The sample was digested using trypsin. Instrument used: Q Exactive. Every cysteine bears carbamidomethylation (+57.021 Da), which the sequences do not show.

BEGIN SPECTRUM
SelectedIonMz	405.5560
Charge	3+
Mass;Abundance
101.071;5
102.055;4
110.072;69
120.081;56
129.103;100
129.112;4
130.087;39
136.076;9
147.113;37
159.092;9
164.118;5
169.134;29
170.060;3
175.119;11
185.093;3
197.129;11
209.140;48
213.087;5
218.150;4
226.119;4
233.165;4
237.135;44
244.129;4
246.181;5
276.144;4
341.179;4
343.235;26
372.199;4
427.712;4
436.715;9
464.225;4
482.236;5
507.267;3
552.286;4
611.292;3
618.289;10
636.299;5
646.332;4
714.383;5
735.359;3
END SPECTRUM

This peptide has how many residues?
Residues: 11.

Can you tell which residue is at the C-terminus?
Lysine, K.

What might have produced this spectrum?
HVTGSFKDPVK - 99%

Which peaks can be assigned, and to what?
{"Imm-H": 110.072, "Imm-F": 120.081, "y1-18": 129.103, "y1-17": 130.087, "y1": 147.113, "PV-28 internal": 169.134, "DP-28 internal": 185.093, "PV internal": 197.129, "a2": 209.140, "DP internal": 213.087, "b2": 237.135, "KD internal": 244.129, "y2": 246.181, "y3": 343.235, "b8-18^2": 427.712, "b8^2": 436.715, "b5-18": 464.225, "b5": 482.236, "b6-18": 611.292}

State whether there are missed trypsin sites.
No cut occurred after K7, so the count is 1.

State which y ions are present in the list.
y1, y2 and y3.

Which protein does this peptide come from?
Phosphoribosylaminoimidazole carboxylase (NCU03194, Q7SGX5), residues 59 to 69.

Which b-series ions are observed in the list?
b2, b5 and b8.